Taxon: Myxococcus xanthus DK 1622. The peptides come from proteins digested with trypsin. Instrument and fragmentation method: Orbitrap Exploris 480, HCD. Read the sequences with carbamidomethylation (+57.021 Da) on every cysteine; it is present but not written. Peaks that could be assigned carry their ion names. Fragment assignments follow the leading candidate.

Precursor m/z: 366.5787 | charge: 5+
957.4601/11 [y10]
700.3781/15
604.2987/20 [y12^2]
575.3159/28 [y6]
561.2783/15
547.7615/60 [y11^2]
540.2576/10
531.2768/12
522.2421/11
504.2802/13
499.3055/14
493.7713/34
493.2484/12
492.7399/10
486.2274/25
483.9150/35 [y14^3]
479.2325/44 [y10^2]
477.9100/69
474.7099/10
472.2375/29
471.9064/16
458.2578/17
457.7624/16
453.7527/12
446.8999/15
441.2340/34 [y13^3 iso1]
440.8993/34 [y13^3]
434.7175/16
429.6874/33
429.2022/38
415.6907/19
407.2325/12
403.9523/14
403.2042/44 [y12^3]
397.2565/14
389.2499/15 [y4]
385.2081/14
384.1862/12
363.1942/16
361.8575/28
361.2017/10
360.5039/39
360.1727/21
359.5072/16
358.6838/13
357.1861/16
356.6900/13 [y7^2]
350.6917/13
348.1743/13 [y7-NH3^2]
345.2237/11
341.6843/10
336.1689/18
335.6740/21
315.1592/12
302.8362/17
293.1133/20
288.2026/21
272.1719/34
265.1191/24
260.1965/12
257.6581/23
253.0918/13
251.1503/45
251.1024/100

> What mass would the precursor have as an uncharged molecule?
Evaluating 5 × (m/z − 1.00728) gives 1827.857 Da.

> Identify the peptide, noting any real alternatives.
TDYEILHGMGHGEGGKK
Certainty: very strong, 99%

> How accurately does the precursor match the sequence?
The m/z calculates to 366.5788, so the error is -0.1 ppm.

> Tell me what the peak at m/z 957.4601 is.
Ion: y10. m/z: 957.4601. Corresponds to the last 10 residues (GMGHGEGGKK), charge 1+.